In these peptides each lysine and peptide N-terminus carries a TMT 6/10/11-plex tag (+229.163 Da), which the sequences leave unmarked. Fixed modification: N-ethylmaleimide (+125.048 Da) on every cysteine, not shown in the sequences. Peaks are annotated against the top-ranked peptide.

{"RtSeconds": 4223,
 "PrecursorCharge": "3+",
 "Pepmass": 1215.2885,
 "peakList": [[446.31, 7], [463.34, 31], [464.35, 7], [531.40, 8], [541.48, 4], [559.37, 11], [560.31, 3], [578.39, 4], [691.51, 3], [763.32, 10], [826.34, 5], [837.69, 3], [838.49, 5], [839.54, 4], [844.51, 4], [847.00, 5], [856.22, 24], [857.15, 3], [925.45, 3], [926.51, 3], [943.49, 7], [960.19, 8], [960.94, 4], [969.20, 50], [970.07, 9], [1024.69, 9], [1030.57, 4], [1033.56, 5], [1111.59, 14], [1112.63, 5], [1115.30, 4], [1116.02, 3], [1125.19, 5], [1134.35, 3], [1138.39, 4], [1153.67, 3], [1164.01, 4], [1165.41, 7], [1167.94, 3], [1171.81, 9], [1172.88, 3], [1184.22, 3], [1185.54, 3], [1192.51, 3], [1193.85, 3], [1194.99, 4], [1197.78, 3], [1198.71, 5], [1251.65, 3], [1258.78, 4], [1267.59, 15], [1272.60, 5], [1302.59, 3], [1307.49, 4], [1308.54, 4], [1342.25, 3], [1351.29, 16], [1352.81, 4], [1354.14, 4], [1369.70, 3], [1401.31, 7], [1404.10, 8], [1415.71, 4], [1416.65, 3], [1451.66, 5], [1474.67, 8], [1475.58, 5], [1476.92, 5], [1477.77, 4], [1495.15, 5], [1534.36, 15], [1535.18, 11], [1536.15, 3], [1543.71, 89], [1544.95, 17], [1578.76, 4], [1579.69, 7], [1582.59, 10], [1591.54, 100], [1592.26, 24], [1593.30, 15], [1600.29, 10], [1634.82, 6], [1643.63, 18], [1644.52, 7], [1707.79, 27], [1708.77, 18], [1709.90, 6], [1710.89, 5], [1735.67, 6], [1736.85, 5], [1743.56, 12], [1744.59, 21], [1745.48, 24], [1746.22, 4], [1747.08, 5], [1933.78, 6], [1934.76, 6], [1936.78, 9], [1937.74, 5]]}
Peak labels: 1591.54 -> b(27) 2+ | 1543.71 -> y(26) 2+ | 969.20 -> y(15) 2+ | 463.34 -> y(2) | 1707.79 -> b(14) | 856.22 -> y(13) 2+ | 1643.63 -> y(28) 2+ | 1708.77 -> b(14) 13C | 1351.29 -> y(22) 2+ | 1267.59 -> b(21) 2+ | 1111.59 -> y(8) | 559.37 -> b(3) | 1582.59 -> b(27)-H2O 2+ or b(27)-NH3 2+ | 763.32 -> y(11) 2+ | 1600.29 -> y(27) 2+ | 1936.78 -> y(15) | 1171.81 -> y(18) 2+ | 1024.69 -> y(7) | 531.40 -> a(3) | 960.19 -> y(15)-H2O 2+ | 943.49 -> b(7) | 464.35 -> y(2) 13C | 838.49 -> y(5) | 1033.56 -> y(16) 2+ | 1112.63 -> y(8) 13C | 1937.74 -> y(15) 13C | 1578.76 -> b(13) | 844.51 -> b(6) | 578.39 -> y(3) | 1030.57 -> b(8) | 1115.30 -> y(17) 2+ | 1415.71 -> b(12) | 1354.14 -> b(23) 2+ | 691.51 -> y(4) | 925.45 -> b(7)-H2O | 1416.65 -> b(12) 13C | 1302.59 -> b(11)
Ranked matches:
1) ESLPSTVSANSLYEPEGERQESSVFLDSK (confidence 99%)
Share of listed intensity explained: 59%
Source protein: Arf-GAP with coiled-coil, ANK repeat and PH domain-containing protein 2 (Acap2, Q6ZQK5)
Location: 566-594
Neutral mass: 3642.844 Da
Order taken from the database: P4-T6, A9-S11, P15-E16, G17-E18, R19-E21, S28-K29

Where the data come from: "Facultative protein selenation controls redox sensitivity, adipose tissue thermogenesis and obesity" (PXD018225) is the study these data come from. The sample comes from Mus musculus. Tissue homogenized with TCEP and iodoacetamide or NEM alkylation, LysC/trypsin digestion, C18 SPE; nanoLC C18 180 min gradient, data-dependent MS/MS on Orbitrap (Fusion/Velos), some experiments with TMT SPS-MS3 quantitation. Proteins were cut into peptides with trypsin. Tandem mass spectra were obtained on LTQ Orbitrap Velos by means of CID fragmentation. Fragment tolerance: 0.5 m/z.